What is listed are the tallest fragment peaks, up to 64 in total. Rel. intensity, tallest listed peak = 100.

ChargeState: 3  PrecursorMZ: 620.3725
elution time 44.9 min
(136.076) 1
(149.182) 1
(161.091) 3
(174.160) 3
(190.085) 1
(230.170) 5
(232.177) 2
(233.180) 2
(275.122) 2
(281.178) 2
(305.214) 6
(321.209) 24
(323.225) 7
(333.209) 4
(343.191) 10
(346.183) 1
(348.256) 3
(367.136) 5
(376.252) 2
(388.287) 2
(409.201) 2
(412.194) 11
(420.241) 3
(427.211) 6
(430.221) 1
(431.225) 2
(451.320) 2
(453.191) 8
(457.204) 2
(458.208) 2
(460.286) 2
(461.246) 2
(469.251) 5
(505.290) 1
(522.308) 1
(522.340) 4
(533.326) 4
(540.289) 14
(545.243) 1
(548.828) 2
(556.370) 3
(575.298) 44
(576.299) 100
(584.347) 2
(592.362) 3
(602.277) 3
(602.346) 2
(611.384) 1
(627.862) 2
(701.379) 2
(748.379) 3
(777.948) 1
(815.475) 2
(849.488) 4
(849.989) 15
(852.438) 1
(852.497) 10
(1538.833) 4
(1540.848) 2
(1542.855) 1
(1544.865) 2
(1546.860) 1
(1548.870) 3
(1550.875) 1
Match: (tmtpro)-AEQDVEK(tmtpro)K(tmtpro)
How sure: 50%
Precursor neutral mass: 1858.096 Da
Ions assigned:
(136.076) 1 "?"
(149.182) 1 "?"
(161.091) 3 "?"
(174.160) 3 "?"
(190.085) 1 "?"
(230.170) 5 "?"
(232.177) 2 "?"
(233.180) 2 "?"
(275.122) 2 "?"
(281.178) 2 "?"
(305.214) 6 "tag ion"
(321.209) 24 "?"
(323.225) 7 "?"
(333.209) 4 "?"
(343.191) 10 "?"
(346.183) 1 "?"
(348.256) 3 "a1"
(367.136) 5 "?"
(376.252) 2 "b1"
(388.287) 2 "?"
(409.201) 2 "?"
(412.194) 11 "?"
(420.241) 3 "?"
(427.211) 6 "?"
(430.221) 1 "?"
(431.225) 2 "?"
(451.320) 2 "y1"
(453.191) 8 "?"
(457.204) 2 "?"
(458.208) 2 "?"
(460.286) 2 "?"
(461.246) 2 "?"
(469.251) 5 "?"
(505.290) 1 "b2"
(522.308) 1 "?"
(522.340) 4 "?"
(533.326) 4 "?"
(540.289) 14 "?"
(545.243) 1 "?"
(548.828) 2 "?"
(556.370) 3 "y4++"
(575.298) 44 "?"
(576.299) 100 "?"
(584.347) 2 "?"
(592.362) 3 "?"
(602.277) 3 "?"
(602.346) 2 "?"
(611.384) 1 "?"
(627.862) 2 "?"
(701.379) 2 "?"
(748.379) 3 "b4"
(777.948) 1 "?"
(815.475) 2 "?"
(849.488) 4 "?"
(849.989) 15 "?"
(852.438) 1 "?"
(852.497) 10 "?"
(1538.833) 4 "?"
(1540.848) 2 "?"
(1542.855) 1 "?"
(1544.865) 2 "?"
(1546.860) 1 "?"
(1548.870) 3 "?"
(1550.875) 1 "?"

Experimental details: The sample under study is from Homo sapiens. Sample conditions: strain: SK-MEL-2; material: melanoma cells. Digest: trypsin. The instrument in this experiment was Orbitrap Exploris 480; ions were fragmented by HCD.